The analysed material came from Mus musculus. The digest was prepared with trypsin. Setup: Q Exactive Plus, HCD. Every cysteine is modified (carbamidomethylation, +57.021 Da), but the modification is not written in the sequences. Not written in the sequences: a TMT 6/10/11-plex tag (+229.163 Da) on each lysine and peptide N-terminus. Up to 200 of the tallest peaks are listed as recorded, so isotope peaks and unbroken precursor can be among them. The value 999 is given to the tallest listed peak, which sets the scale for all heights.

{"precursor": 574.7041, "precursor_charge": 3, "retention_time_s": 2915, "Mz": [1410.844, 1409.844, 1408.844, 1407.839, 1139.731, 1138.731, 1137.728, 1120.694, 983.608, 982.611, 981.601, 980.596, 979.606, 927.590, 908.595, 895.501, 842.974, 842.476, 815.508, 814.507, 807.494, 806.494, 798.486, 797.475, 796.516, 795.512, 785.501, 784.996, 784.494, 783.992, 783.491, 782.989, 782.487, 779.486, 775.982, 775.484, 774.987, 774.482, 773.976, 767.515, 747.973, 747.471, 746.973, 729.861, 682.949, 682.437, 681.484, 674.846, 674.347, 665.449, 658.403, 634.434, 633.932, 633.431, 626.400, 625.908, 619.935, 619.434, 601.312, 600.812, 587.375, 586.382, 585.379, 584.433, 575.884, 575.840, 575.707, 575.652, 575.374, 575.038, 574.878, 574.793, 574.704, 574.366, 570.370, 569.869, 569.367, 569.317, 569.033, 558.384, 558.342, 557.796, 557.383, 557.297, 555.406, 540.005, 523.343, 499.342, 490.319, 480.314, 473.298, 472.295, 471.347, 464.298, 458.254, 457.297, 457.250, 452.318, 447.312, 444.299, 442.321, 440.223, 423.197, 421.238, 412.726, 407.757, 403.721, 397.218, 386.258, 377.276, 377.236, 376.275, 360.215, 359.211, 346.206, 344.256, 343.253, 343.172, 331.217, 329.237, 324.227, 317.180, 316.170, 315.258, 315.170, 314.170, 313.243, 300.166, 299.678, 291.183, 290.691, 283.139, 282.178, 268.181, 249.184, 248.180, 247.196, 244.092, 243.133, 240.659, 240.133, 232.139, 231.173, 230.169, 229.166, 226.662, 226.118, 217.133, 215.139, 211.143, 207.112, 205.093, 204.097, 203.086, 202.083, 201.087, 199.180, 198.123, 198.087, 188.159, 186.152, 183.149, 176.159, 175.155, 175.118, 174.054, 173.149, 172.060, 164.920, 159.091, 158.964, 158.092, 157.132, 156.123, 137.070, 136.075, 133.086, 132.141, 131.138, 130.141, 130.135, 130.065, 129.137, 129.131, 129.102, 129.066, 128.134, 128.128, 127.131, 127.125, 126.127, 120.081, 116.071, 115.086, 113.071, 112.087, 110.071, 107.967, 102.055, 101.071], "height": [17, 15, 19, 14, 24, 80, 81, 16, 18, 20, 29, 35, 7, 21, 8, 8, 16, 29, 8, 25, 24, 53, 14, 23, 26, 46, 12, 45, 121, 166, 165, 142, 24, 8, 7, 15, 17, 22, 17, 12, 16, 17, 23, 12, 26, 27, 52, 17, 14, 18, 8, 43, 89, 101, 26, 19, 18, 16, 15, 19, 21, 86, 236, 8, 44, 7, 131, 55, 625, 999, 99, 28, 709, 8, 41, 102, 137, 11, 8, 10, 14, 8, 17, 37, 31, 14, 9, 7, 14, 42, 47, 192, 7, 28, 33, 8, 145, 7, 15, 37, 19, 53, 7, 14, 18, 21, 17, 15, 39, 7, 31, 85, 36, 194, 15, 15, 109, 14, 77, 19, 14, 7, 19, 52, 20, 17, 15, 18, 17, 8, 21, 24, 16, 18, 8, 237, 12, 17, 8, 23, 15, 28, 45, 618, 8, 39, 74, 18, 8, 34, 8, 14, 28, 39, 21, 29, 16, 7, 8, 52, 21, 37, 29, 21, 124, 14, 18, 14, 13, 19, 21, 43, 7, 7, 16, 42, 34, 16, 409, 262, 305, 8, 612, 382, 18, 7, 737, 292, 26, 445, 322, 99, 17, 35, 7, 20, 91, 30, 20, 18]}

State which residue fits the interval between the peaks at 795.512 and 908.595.
Observed difference: 113.083. Matching residue: leucine or isoleucine (L/I). Residue mass: 113.084.

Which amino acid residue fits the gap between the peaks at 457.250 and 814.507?
The two peaks differ by 357.257; this matches lysine (K) with a TMT 6/10/11-plex tag, residue mass 357.258.

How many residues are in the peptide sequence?
Number of residues: 11.

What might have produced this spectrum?
ELLPLIKPQGR, secure

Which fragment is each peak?
175.118  y(1) +R
232.139  y(2) +G
457.250  y(4) +PQ
814.507  y(5) +K
407.757  y(5)++
927.590  y(6) +I
464.298  y(6)++
1137.728  y(8) +PL
569.367  y(8)++
625.908  y(9)++ +L
359.211  b(1) +E
472.295  b(2) +L
585.379  b(3) +L
682.437  b(4) +P
795.512  b(5) +L
908.595  b(6) +I
633.431  b(7)++ +K
158.092  y(1)-NH3
343.172  y(3)-NH3
440.223  y(4)-NH3
797.475  y(5)-NH3
1120.694  y(8)-NH3
331.217  a(1)
444.299  a(2)
557.383  a(3)
767.515  a(5)
569.033  prec-NH3+++
574.704  prec+++
283.139  int PQG
324.227  int LLP
584.433  int LIK
681.484  int PLIK
101.071  Imm-Q
102.055  Imm-E
112.087  Imm-R-NH3
230.169  whole tag
126.127  reporter
127.125  reporter
127.131  reporter
128.128  reporter
128.134  reporter
129.131  reporter
129.137  reporter
130.135  reporter
130.141  reporter
131.138  reporter
132.141  reporter M+1
231.173  whole tag M+1
360.215  b(1) M+1
458.254  y(4) M+1
473.298  b(2) M+1
558.384  a(3) M+1
569.869  y(8)++ M+1
570.370  y(8)++ M+2
575.038  prec+++ M+1
575.374  prec+++ M+2
575.707  prec+++ M+3
586.382  b(3) M+1
633.932  b(7)++ M+1
634.434  b(7)++ M+2
796.516  b(5) M+1
798.486  y(5)-NH3 M+1
815.508  y(5) M+1
1138.731  y(8) M+1
1139.731  y(8) M+2